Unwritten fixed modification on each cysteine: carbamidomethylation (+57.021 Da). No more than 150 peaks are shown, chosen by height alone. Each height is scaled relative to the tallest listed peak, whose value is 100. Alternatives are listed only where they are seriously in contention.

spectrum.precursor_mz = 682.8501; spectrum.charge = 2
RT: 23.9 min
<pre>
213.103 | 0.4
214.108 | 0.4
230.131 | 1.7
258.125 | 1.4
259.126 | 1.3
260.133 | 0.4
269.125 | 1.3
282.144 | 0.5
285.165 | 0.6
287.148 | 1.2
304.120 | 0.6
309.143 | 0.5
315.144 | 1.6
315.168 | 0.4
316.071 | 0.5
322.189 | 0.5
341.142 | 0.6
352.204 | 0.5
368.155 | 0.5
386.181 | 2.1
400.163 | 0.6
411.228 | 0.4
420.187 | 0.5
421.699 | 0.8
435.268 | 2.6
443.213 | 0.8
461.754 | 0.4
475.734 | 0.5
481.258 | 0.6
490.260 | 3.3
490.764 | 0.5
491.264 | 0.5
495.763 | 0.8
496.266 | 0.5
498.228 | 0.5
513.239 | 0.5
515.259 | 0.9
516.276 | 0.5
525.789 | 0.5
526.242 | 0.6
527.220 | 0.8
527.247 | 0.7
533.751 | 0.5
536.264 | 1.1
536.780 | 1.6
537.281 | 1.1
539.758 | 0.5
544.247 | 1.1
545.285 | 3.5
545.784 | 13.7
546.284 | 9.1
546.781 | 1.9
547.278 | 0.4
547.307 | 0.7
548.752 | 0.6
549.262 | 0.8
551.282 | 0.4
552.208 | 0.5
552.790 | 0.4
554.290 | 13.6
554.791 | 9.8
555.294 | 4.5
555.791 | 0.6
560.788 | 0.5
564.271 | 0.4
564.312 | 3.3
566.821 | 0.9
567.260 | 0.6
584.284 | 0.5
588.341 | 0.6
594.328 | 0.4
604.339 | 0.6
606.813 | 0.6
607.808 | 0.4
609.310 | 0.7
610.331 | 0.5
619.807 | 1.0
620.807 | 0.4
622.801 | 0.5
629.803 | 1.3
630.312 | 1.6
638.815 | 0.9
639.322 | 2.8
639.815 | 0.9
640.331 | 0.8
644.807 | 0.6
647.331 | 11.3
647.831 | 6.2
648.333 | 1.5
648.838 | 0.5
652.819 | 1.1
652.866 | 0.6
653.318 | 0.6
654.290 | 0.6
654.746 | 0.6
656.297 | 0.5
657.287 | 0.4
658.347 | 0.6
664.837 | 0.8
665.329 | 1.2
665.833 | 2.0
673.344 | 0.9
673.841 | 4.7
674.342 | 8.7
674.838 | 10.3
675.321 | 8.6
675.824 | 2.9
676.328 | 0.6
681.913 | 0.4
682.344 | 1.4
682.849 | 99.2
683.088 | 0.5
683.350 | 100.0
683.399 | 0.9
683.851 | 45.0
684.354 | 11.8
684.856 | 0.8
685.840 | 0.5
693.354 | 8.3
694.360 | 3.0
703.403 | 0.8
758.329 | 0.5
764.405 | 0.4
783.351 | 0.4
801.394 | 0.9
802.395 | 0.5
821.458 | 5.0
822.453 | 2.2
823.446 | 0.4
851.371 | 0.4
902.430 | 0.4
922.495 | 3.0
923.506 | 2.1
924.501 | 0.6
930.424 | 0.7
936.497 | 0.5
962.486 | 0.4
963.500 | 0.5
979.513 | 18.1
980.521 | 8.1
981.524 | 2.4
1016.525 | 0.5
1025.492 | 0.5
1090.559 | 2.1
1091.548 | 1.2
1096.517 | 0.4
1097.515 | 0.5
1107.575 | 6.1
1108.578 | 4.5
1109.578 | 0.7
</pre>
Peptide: AWQGTKEEIFR
Confidence: 0.99
PTMs: none
Formula: C62H93N17O18
Mass error: -2.1 ppm
Share of listed intensity explained: 85%
Bond coverage: 9 of 10
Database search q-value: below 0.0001
Protein: ABC transporter-like protein (metN_1, A0A1G5J628)
Residues: 217-227
Observed mass: 1363.686 Da
Stretches of unproven order: F10-R11
What each peak is:
  322.189 y2
  435.268 y3
  564.312 y4
  693.354 y5
  821.458 y6
  411.228 y6++
  922.495 y7
  461.754 y7++
  979.513 y8
  490.260 y8++
  1107.575 y9
  554.290 y9++
  647.331 y10++
  258.125 b2
  386.181 b3
  544.247 b5
  801.394 b7
  930.424 b8
  962.486 y8-NH3
  481.258 y8-H2O++
  1090.559 y9-NH3
  545.285 y9-H2O++
  545.784 y9-NH3++
  638.815 y10-NH3++
  526.242 b5-H2O
  527.220 b5-NH3
  1025.492 b9-H2O
  230.131 a2
  902.430 a8
  673.841 precursor-H2O++
  674.342 precursor-NH3++
  682.849 precursor++
  287.148 internal WQ-CO
  315.144 internal WQ
  490.764 y8++ isotope
  491.264 y8++ 2nd isotope
  546.284 y9-NH3++ isotope
  554.791 y9++ isotope
  555.294 y9++ 2nd isotope
  647.831 y10++ isotope
  648.333 y10++ 2nd isotope
  648.838 y10++ 3rd isotope
  674.838 precursor-NH3++ isotope
  683.350 precursor++ isotope
  683.851 precursor++ 2nd isotope
  684.354 precursor++ 3rd isotope
  694.360 y5 isotope
  802.395 b7 isotope
  923.506 y7 isotope
  924.501 y7 2nd isotope
  980.521 y8 isotope
  981.524 y8 2nd isotope
  1108.578 y9 isotope
  1109.578 y9 2nd isotope

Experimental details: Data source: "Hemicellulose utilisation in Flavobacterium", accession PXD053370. Material from Flavobacterium sp. F52 was analysed. Recorded for this sample: material: whole cells; medium: minimal A medium with glucose. Proteolysis: trypsin. The instrument used was Orbitrap Fusion.